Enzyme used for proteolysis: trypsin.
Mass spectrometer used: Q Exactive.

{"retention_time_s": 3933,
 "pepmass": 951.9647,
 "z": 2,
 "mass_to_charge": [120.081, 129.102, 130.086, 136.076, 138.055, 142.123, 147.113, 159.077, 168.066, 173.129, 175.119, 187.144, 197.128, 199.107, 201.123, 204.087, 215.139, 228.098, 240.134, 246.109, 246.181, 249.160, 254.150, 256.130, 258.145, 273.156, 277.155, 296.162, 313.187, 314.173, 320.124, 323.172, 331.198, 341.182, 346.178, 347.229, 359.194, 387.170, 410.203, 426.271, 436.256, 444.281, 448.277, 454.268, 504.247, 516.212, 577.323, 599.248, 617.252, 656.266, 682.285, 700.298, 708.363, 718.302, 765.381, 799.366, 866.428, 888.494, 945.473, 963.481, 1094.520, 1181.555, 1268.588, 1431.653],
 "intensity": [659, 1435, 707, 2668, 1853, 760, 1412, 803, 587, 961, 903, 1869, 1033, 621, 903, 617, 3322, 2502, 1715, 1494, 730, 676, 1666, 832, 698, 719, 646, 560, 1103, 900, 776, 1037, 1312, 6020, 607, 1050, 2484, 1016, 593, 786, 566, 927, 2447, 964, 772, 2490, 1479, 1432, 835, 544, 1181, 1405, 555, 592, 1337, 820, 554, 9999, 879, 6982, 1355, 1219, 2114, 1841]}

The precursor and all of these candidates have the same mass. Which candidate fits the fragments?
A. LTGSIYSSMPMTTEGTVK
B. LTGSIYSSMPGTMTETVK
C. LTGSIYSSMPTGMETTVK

The answer is C, LTGSIYSSMPTGMETTVK. The b and y ion matches total 11 for A, 13 for B and 15 for C.

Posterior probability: 99%
Peak labels: y9 (963.481); b4-H2O (341.182); b2 (215.139); imm(Y) (136.076); internal TGS-H2O (228.098); internal PTGME (516.212); b4 (359.194); y4 (448.277); y12 (1268.588); a2 (187.144); y13 (1431.653); internal GSI-H2O (240.134); b3-H2O (254.150); internal TGS (246.109); y5 (577.323); y1-H2O (129.102); y1 (147.113); y10 (1094.520); y7 (765.381); a4 (331.198); y11 (1181.555); y3 (347.229); b2-H2O (197.128); internal MPTG (387.170); b5-H2O (454.268); internal SI-CO (173.129); internal SI (201.123); y9-H2O (945.473); internal PTG (256.130); internal TG (159.077); y2 (246.181); y1-NH3 (130.086); internal GSI (258.145); internal IY-CO (249.160); internal IY (277.155); internal PT (199.107); y6 (708.363); y8 (866.428)